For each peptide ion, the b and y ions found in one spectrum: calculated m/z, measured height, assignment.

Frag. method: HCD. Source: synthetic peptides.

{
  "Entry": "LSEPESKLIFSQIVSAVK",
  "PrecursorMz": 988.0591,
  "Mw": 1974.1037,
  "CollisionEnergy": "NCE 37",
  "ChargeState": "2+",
  "msms": [[147.113, 75.0, "y1"], [201.123, 36.0, "b2"], [246.181, 49.0, "y2"], [317.218, 31.0, "y3"], [330.166, 22.0, "b3"], [404.250, 100.0, "y4"], [427.219, 13.0, "b4"], [503.319, 52.0, "y5"], [556.261, 13.0, "b5"], [572.816, 10.0, "b10²⁺"], [616.403, 17.0, "y6"], [744.461, 10.0, "y7"], [771.388, 13.0, "b7"], [823.480, 10.0, "y15²⁺"], [831.493, 41.0, "y8"], [884.472, 44.0, "b8"], [978.562, 72.0, "y9"], [997.556, 29.0, "b9"], [1091.646, 53.0, "y10"], [1144.625, 16.0, "b10"], [1204.730, 35.0, "y11"], [1231.657, 15.0, "b11"], [1332.825, 14.0, "y12"], [1359.715, 15.0, "b12"]]
}

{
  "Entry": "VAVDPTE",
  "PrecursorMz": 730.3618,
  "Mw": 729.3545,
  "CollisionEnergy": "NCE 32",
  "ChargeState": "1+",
  "msms": [[171.113, 27.0, "b2"], [249.108, 21.0, "y2"], [270.181, 4.0, "b3"], [346.161, 100.0, "y3"], [385.208, 10.0, "b4"], [461.188, 28.0, "y4"]]
}

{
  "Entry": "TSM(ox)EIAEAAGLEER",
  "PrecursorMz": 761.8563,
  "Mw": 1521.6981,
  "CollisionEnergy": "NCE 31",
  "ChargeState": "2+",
  "msms": [[175.119, 20.0, "y1"], [189.087, 2.0, "b2"], [304.162, 11.0, "y2"], [336.122, 7.0, "b3"], [433.204, 6.0, "y3"], [465.165, 30.0, "b4"], [546.288, 4.0, "y4"], [578.249, 6.0, "b5"], [603.310, 24.0, "y5"], [674.347, 25.0, "y6"], [745.384, 38.0, "y7"], [874.427, 38.0, "y8"], [945.464, 100.0, "y9"], [1058.548, 29.0, "y10"], [1187.590, 22.0, "y11"]]
}

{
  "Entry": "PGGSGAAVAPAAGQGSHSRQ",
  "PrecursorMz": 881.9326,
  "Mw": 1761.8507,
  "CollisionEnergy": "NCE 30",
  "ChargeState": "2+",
  "msms": [[155.081, 1.5, "b2"], [212.103, 6.0, "b3"], [299.135, 11.9, "b4"], [303.178, 1.5, "y2"], [356.156, 6.0, "b5"], [390.210, 6.0, "y3"], [427.194, 22.4, "b6"], [498.231, 38.8, "b7"], [527.268, 3.0, "y4"], [548.268, 4.5, "y11²⁺"], [583.787, 3.0, "y12²⁺"], [597.299, 34.3, "b8"], [668.336, 32.8, "b9"], [671.322, 6.0, "y6"], [799.381, 1.5, "y7"], [804.896, 3.0, "y18²⁺"], [808.898, 4.5, "b19²⁺"], [833.406, 3.0, "y19²⁺"], [836.426, 3.0, "b11"], [856.402, 11.9, "y8"], [907.463, 3.0, "b12"], [927.439, 7.5, "y9"], [998.476, 3.0, "y10"], [1095.529, 100.0, "y11"], [1149.565, 4.5, "b15"], [1166.566, 61.2, "y12"], [1265.635, 20.9, "y13"], [1336.672, 14.9, "y14"], [1373.656, 1.5, "b17"], [1407.709, 3.0, "y15"], [1464.730, 3.0, "y16"]]
}

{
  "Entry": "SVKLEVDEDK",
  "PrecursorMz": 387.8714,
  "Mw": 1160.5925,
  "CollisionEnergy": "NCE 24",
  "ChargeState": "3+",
  "msms": [[147.113, 16.0, "y1"], [187.108, 18.0, "b2"], [253.608, 4.0, "y4²⁺"], [262.140, 38.0, "y2"], [279.168, 10.0, "b5²⁺"], [303.142, 7.0, "y5²⁺"], [315.203, 5.0, "b3"], [391.182, 20.0, "y3"], [428.287, 13.0, "b4"], [488.253, 76.0, "y8²⁺"], [506.209, 100.0, "y4"], [537.787, 17.0, "y9²⁺"], [557.329, 61.0, "b5"], [605.278, 32.0, "y5"], [656.398, 4.0, "b6"], [734.320, 16.0, "y6"], [847.404, 26.0, "y7"]]
}

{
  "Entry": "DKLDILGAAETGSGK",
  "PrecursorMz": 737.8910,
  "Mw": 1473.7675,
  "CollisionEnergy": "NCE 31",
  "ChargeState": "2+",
  "msms": [[147.113, 4.0, "y1"], [204.134, 7.0, "y2"], [244.129, 30.0, "b2"], [291.166, 7.0, "y3"], [348.188, 16.0, "y4"], [357.213, 29.0, "b3"], [449.235, 30.0, "y5"], [472.240, 41.0, "b4"], [578.278, 13.0, "y6"], [585.324, 33.0, "b5"], [649.315, 21.0, "y7"], [680.378, 10.0, "y14²⁺"], [698.408, 17.0, "b6"], [720.352, 17.0, "y8"], [755.430, 2.0, "b7"], [777.374, 100.0, "y9"], [826.467, 4.0, "b8"], [890.458, 77.0, "y10"], [897.504, 2.0, "b9"], [1003.542, 25.0, "y11"], [1026.547, 2.0, "b10"], [1118.569, 45.0, "y12"], [1127.594, 1.0, "b11"], [1231.653, 29.0, "y13"]]
}

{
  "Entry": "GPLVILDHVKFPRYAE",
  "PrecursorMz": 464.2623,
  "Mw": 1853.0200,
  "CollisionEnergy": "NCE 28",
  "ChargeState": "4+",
  "msms": [[148.060, 9.0, "y1"], [155.081, 32.0, "b2"], [268.166, 10.0, "b3"], [318.161, 2.0, "y5²⁺"], [367.234, 4.0, "b4"], [382.873, 6.0, "y9³⁺"], [455.743, 4.0, "y7²⁺"], [458.910, 4.0, "y11³⁺"], [480.318, 1.0, "b5"], [496.605, 14.0, "y12³⁺"], [505.277, 2.0, "y8²⁺"], [529.628, 12.0, "y13³⁺"], [567.323, 6.0, "y14³⁺"], [573.806, 14.0, "y9²⁺"], [599.673, 2.0, "y15³⁺"], [631.320, 19.0, "y10²⁺"], [635.315, 17.0, "y5"], [687.862, 65.0, "y11²⁺"], [744.404, 100.0, "y12²⁺"], [782.383, 9.0, "y6"], [793.938, 20.0, "y13²⁺"], [910.478, 9.0, "y7"], [1009.547, 2.0, "y8"]]
}

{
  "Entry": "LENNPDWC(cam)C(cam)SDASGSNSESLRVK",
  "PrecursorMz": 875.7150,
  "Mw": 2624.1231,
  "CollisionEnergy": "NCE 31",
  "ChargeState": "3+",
  "msms": [[243.134, 24.5, "b2"], [357.177, 10.2, "b3"], [402.282, 4.1, "y3"], [471.220, 11.2, "b4"], [515.366, 5.1, "y4"], [538.788, 6.1, "y10²⁺"], [582.304, 5.1, "y11²⁺"], [602.398, 11.2, "y5"], [617.823, 6.1, "y12²⁺"], [731.441, 4.1, "y6"], [798.868, 16.3, "y15²⁺"], [818.473, 10.2, "y7"], [878.883, 25.5, "y16²⁺"], [932.516, 6.1, "y8"], [971.923, 34.7, "y17²⁺"], [1029.436, 14.3, "y18²⁺"], [1076.569, 16.3, "y10"], [1077.963, 100.0, "y19²⁺"], [1134.984, 6.1, "y20²⁺"], [1163.601, 14.3, "y11"], [1192.005, 12.2, "y21²⁺"], [1234.639, 16.3, "y12"], [1596.728, 5.1, "y15"], [1756.759, 4.1, "y16"]]
}

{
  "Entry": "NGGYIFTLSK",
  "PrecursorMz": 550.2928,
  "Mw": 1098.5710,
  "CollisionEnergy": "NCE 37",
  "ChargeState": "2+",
  "msms": [[147.113, 22.0, "y1"], [172.072, 98.0, "b2"], [229.093, 64.0, "b3"], [234.145, 83.0, "y2"], [347.229, 44.0, "y3"], [392.156, 9.0, "b4"], [448.277, 55.0, "y4"], [595.345, 100.0, "y5"], [708.429, 50.0, "y6"], [871.492, 14.0, "y7"], [928.514, 10.0, "y8"], [985.535, 9.0, "y9"]]
}

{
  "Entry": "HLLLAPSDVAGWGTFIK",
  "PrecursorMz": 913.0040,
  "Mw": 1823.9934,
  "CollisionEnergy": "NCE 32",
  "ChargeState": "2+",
  "msms": [[147.113, 5.0, "y1"], [251.150, 100.0, "b2"], [260.197, 5.0, "y2"], [364.234, 41.0, "b3"], [407.265, 6.0, "y3"], [477.318, 27.0, "b4"], [508.313, 4.0, "y4"], [548.355, 37.0, "b5"], [565.334, 13.0, "y5"], [639.330, 2.0, "y12²⁺"], [751.414, 5.0, "y6"], [808.435, 12.0, "y7"], [847.467, 2.0, "b8"], [879.472, 8.0, "y8"], [946.536, 2.0, "b9"], [978.541, 8.0, "y9"], [1017.573, 3.0, "b10"], [1074.594, 4.0, "b11"], [1093.568, 2.0, "y10"], [1180.600, 2.0, "y11"], [1260.674, 4.0, "b12"], [1277.652, 49.0, "y12"], [1348.690, 21.0, "y13"], [1461.774, 11.0, "y14"], [1565.811, 1.0, "b15"], [1574.858, 17.0, "y15"], [1687.942, 2.0, "y16"]]
}

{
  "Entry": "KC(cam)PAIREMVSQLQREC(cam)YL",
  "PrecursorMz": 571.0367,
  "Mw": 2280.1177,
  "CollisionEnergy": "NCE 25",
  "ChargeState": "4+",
  "msms": [[132.102, 43.2, "y1"], [289.133, 5.3, "b2"], [295.165, 11.6, "y2"], [455.196, 2.1, "y3"], [491.245, 3.2, "y7²⁺"], [493.749, 5.3, "b8²⁺"], [543.283, 10.5, "b9²⁺"], [566.636, 4.2, "b14³⁺"], [586.799, 7.4, "b10²⁺"], [609.650, 12.6, "b15³⁺"], [632.654, 10.5, "y15³⁺"], [650.829, 27.4, "b11²⁺"], [662.994, 100.0, "b16³⁺"], [707.371, 6.3, "b12²⁺"], [717.348, 91.6, "b17³⁺"], [718.348, 16.8, "y17³⁺"], [740.340, 7.4, "y5"], [868.398, 9.5, "y6"], [948.477, 3.2, "y15²⁺"], [981.482, 4.2, "y7"], [993.987, 4.2, "b16²⁺"]]
}

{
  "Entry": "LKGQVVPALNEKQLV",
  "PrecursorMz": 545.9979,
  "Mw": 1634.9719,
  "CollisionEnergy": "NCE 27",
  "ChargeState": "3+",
  "msms": [[118.086, 47.0, "y1"], [231.170, 19.0, "y2"], [242.186, 10.0, "b2"], [263.671, 10.0, "b5²⁺"], [299.208, 34.0, "b3"], [313.205, 20.0, "b6²⁺"], [359.229, 4.0, "y3"], [361.732, 22.0, "b7²⁺"], [365.708, 5.0, "y6²⁺"], [397.250, 11.0, "b8²⁺"], [422.250, 6.0, "y7²⁺"], [427.266, 8.0, "b4"], [453.792, 5.0, "b9²⁺"], [487.324, 17.0, "y4"], [506.295, 88.0, "y9²⁺"], [510.814, 3.0, "b10²⁺"], [526.335, 82.0, "b5"], [555.830, 4.0, "y10²⁺"], [575.335, 3.0, "b11²⁺"], [616.366, 17.0, "y5"], [625.403, 100.0, "b6"], [639.382, 12.0, "b12²⁺"], [703.412, 81.0, "b13²⁺"], [722.456, 1.0, "b7"], [730.409, 54.0, "y6"], [759.954, 57.0, "b14²⁺"], [793.493, 70.0, "b8"], [843.493, 16.0, "y7"], [906.577, 16.0, "b9"], [914.531, 8.0, "y8"], [1011.583, 45.0, "y9"], [1020.620, 2.0, "b10"], [1149.663, 3.0, "b11"], [1277.758, 4.0, "b12"]]
}

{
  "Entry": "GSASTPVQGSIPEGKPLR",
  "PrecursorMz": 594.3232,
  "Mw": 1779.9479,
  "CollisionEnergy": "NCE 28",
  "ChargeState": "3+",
  "msms": [[145.061, 4.0, "b2"], [175.119, 1.0, "y1"], [216.098, 2.0, "b3"], [285.690, 2.0, "y5²⁺"], [303.130, 4.0, "b4"], [385.256, 7.0, "y3"], [398.737, 20.0, "y7²⁺"], [404.178, 4.0, "b5"], [455.279, 1.0, "y8²⁺"], [527.306, 7.0, "y10²⁺"], [570.372, 5.0, "y5"], [591.336, 17.0, "y11²⁺"], [640.870, 6.0, "y12²⁺"], [689.396, 100.0, "y13²⁺"], [699.415, 2.0, "y6"], [739.920, 19.0, "y14²⁺"], [783.436, 14.0, "y15²⁺"], [796.468, 36.0, "y7"], [818.954, 5.0, "y16²⁺"], [909.552, 3.0, "y8"], [996.584, 2.0, "y9"], [1053.605, 9.0, "y10"], [1181.664, 5.0, "y11"]]
}